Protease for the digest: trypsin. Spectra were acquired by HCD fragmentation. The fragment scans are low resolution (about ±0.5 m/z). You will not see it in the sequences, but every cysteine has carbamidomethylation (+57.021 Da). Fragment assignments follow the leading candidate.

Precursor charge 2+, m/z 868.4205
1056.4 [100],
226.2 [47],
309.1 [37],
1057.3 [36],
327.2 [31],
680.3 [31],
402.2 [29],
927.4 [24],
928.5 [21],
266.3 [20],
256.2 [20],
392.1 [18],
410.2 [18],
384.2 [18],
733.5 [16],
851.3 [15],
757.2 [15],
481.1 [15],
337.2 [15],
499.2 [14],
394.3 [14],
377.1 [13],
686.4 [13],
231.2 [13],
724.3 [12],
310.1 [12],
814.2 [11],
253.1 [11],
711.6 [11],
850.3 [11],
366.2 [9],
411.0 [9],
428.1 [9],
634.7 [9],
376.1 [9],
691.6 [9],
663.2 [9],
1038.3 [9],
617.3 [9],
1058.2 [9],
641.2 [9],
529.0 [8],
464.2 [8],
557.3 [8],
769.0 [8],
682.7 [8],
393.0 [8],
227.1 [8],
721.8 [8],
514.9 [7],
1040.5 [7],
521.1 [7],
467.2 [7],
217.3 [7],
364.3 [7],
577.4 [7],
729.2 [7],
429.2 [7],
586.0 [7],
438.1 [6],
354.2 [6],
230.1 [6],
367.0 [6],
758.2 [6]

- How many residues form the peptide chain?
  Residue count: 15.

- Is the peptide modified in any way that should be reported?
  No modifications to list.

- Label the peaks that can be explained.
  253.1 y2, 266.3 b2, 354.2 y3, 366.2 a3, 376.1 b3-H2O, 377.1 b3-NH3, 394.3 b3, 557.3 b4, 577.4 b10++, 663.2 y6-NH3, 680.3 y6, 686.4 b5, 729.2 a6, 757.2 b6, 758.2 b6 13C, 814.2 b7, 927.4 b8, 1038.3 b9-H2O, 1056.4 b9, 1057.3 b9 13C

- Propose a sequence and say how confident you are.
  KHQYEAGLEPQTTAY
Probability: 99%
Runners-up: nothing close

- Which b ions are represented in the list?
  b2, b3, b4, b5, b6, b7, b8, b9 and b10.

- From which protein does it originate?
  D-alanine aminotransferase (dat, O07597), residues 99 to 113.